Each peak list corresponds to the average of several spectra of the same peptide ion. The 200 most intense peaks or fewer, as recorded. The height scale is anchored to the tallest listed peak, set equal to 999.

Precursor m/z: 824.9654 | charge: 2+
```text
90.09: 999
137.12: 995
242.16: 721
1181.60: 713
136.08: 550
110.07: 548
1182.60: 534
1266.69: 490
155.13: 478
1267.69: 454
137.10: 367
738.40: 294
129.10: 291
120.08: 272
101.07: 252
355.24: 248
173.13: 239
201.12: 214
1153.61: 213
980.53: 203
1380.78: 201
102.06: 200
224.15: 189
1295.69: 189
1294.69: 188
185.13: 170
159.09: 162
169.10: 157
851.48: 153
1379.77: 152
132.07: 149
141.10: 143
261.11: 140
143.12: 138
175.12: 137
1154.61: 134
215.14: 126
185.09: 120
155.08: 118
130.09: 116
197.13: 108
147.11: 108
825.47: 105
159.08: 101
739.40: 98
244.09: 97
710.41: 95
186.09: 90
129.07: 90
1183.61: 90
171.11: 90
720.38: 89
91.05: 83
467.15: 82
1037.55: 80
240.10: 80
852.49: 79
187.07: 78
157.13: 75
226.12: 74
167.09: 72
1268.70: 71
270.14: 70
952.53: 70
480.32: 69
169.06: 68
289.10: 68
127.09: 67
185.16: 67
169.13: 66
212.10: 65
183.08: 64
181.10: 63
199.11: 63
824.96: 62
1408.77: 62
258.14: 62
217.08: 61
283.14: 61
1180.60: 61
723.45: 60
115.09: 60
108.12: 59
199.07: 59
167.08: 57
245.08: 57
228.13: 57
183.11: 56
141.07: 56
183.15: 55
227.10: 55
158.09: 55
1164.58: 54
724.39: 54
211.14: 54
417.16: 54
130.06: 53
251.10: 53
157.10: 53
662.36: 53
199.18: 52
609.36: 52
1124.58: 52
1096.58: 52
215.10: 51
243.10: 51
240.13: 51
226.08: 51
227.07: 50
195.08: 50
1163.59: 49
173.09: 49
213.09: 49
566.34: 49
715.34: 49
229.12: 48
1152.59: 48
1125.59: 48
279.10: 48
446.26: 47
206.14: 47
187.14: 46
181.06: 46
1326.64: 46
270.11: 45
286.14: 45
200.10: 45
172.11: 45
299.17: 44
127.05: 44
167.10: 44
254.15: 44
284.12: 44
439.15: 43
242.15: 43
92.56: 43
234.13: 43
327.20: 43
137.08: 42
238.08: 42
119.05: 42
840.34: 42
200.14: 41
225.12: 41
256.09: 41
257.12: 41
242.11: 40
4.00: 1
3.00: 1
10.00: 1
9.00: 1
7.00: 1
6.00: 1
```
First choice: SLLR(+10)EEIEGSGILSK(+8), probability 99%
Modifications: a heavy SILAC label on R4 and a heavy SILAC label on K15
Elemental formula: C58[13C]12H123N13[15N]6O25
Backbone bonds with an ion: 12 of 14
Protein: DNA-directed RNA polymerase subunit beta (rpoB, P0A8V2)
Position in protein: 408-422
Identified fragments: immonium E (102.06); y1-H2O+ (137.12); y1+ (155.13); a2+ (173.13); b2-H2O+ (183.11); b2+ (201.12); y2-H2O+ (224.15); internal SGI-H2O (240.13); y2+ (242.16); internal SGI (258.14); y3+ (355.24); b4+ (480.32); b5+ (609.36); a6+ (710.41); b6+ (738.40); b6+ M+1 (739.40); parent++ (824.96); parent++ M+1 (825.47); b7+ (851.48); b7+ M+1 (852.49); a8+ (952.53); b8+ (980.53); b9+ (1037.55); a10+ (1096.58); b10+ (1124.58); b10+ M+1 (1125.59); y11-NH3+ (1152.59); a11+ (1153.61); a11+ M+1 (1154.61); b11-H2O+ (1163.59); b11-NH3+ (1164.58); b11+ (1181.60); b11+ M+1 (1182.60); b11+ M+2 (1183.61); a12+ (1266.69); a12+ M+1 (1267.69); a12+ M+2 (1268.70); b12+ (1294.69); b12+ M+1 (1295.69)

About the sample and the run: The sample is from Escherichia coli. The fragments were produced by HCD.